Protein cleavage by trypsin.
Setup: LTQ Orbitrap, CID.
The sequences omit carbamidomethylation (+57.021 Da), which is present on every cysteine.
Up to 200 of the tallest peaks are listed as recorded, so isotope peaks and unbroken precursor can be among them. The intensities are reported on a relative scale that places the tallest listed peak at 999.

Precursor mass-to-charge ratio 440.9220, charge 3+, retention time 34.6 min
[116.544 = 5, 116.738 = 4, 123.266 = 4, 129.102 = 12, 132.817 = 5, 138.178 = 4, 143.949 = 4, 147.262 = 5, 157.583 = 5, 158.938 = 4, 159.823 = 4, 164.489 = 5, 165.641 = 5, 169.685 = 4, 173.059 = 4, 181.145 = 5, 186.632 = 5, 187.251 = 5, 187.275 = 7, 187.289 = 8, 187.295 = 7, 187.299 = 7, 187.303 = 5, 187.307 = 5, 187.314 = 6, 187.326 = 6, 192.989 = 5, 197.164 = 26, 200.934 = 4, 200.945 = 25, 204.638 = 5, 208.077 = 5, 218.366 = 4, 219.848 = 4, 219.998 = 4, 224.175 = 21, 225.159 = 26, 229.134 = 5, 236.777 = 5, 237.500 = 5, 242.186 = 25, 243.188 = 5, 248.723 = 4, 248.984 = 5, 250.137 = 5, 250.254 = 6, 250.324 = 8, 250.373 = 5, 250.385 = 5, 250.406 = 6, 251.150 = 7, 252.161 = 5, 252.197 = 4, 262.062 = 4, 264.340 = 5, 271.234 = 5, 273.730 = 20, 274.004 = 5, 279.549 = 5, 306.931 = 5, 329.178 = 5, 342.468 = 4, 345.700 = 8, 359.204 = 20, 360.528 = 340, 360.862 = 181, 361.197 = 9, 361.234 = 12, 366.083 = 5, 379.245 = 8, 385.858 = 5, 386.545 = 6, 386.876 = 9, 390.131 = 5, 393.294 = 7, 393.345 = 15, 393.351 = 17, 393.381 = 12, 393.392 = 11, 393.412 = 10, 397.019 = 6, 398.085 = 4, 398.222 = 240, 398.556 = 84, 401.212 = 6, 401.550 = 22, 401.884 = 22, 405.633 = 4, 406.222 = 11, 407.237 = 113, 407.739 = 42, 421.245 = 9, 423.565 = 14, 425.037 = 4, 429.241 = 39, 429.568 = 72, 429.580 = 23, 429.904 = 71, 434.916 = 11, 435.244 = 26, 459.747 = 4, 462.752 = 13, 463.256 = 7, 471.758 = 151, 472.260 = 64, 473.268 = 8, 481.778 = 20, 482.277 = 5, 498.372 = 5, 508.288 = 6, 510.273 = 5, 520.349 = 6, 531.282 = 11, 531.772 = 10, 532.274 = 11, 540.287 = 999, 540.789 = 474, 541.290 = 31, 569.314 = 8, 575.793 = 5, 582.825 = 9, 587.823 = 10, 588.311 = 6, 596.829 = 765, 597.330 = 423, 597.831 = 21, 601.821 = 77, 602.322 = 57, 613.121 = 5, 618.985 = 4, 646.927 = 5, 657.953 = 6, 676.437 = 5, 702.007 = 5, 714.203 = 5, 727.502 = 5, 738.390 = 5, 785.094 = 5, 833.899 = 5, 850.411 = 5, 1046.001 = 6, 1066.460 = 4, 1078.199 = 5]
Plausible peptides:
- KLHENIARPSR, near certain, 99%
Modified residues: none
Intensity explained: 81%
Backbone bonds with an ion: 5 of 10
Measured neutral mass: 1319.744 Da
Identified fragments:
b_2-18 224.175
b_2-17 225.159
b_2 242.186
b_2 isotope 243.188
int LH 251.150
y_3 359.204
y_9(3+) 360.528
y_9(3+) isotope 360.862
y_9(3+) 2nd isotope 361.197
b_3-18 361.234
b_3 379.245
y_10(3+) 398.222
y_10(3+) isotope 398.556
y_7(2+) 407.237
y_7(2+) isotope 407.739
prec-18(3+) 434.916
prec-17(3+) 435.244
y_8-18(2+) 462.752
y_8-18(2+) isotope 463.256
y_8(2+) 471.758
y_8(2+) isotope 472.260
b_8(2+) 481.778
b_8(2+) isotope 482.277
b_4 508.288
y_9-18(2+) 531.282
y_9-17(2+) 531.772
y_9-17(2+) isotope 532.274
y_9(2+) 540.287
y_9(2+) isotope 540.789
y_9(2+) 2nd isotope 541.290
y_5-17 569.314
y_10-18(2+) 587.823
y_10-17(2+) 588.311
y_10(2+) 596.829
y_10(2+) isotope 597.330
y_10(2+) 2nd isotope 597.831